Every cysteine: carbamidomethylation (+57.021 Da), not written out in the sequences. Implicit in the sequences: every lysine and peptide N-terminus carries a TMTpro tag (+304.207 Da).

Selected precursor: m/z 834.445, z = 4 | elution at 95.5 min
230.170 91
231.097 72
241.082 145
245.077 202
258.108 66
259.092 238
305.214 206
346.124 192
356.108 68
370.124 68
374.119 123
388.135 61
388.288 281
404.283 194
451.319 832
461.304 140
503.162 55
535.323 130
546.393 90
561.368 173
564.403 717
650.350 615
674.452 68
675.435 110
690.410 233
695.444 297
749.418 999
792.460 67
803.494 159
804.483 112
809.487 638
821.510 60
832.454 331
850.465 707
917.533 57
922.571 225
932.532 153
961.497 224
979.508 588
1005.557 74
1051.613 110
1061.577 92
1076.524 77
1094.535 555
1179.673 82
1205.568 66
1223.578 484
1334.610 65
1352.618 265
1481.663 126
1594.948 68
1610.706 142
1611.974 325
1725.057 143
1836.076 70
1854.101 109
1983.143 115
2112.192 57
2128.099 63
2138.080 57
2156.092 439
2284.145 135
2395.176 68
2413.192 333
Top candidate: VMDVTEDEEEEIKQEINMLK
Confidence: very strong
Formula: C125[13C]21H243N27[15N]6O49S2 | Theoretical neutral mass: 3333.7505 Da | Intensity explained: 93% | Cleavages seen: 19 of 19 | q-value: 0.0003 | From protein: Misshapen-like kinase 1 (Mink1, F1LP90) | Location: 55-74 | Organism: Rattus norvegicus
Peaks accounted for:
230.170 91 ?
231.097 72 internal TE
241.082 145 internal EE-H2O
245.077 202 internal ED
258.108 66 internal QE
259.092 238 internal EE
305.214 206 intact tag
346.124 192 internal TED
356.108 68 internal EDE-H2O
370.124 68 internal EEE-H2O
374.119 123 internal EDE
388.135 61 internal EEE
388.288 281 ?
404.283 194 b1
451.319 832 y1
461.304 140 ?
503.162 55 internal EDEE
535.323 130 b2
546.393 90 y2-H2O
561.368 173 internal KQ
564.403 717 y2
650.350 615 b3
674.452 68 internal IKQ
675.435 110 internal EIK
690.410 233 internal KQE
695.444 297 y3
749.418 999 b4
792.460 67 y4-NH3
803.494 159 internal EIKQ
804.483 112 internal EEIK
809.487 638 y4
821.510 60 ?
832.454 331 b5-H2O
850.465 707 b5
917.533 57 ?
922.571 225 y5
932.532 153 ?
961.497 224 b6-H2O
979.508 588 b6
1005.557 74 ?
1051.613 110 y6
1061.577 92 ?
1076.524 77 b7-H2O
1094.535 555 b7
1179.673 82 y7
1205.568 66 b8-H2O
1223.578 484 b8
1334.610 65 b9-H2O
1352.618 265 b9
1481.663 126 b10
1594.948 68 y8-NH3
1610.706 142 b11
1611.974 325 y8
1725.057 143 y9
1836.076 70 y10-H2O
1854.101 109 y10
1983.143 115 y11
2112.192 57 y12
2128.099 63 a13
2138.080 57 b13-H2O
2156.092 439 b13
2284.145 135 b14
2395.176 68 b15-H2O
2413.192 333 b15

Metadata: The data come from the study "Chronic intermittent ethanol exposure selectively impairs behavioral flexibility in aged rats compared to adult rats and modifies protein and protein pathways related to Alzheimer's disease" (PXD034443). Sample from Rattus norvegicus. Recorded for this sample: material: hippocampus; time: young adult (8 weeks old at start); tmt mix: ethanol gavage and water gavage rats; fraction: 18. The digesting enzyme was trypsin. Instrument for these spectra: Q Exactive HF.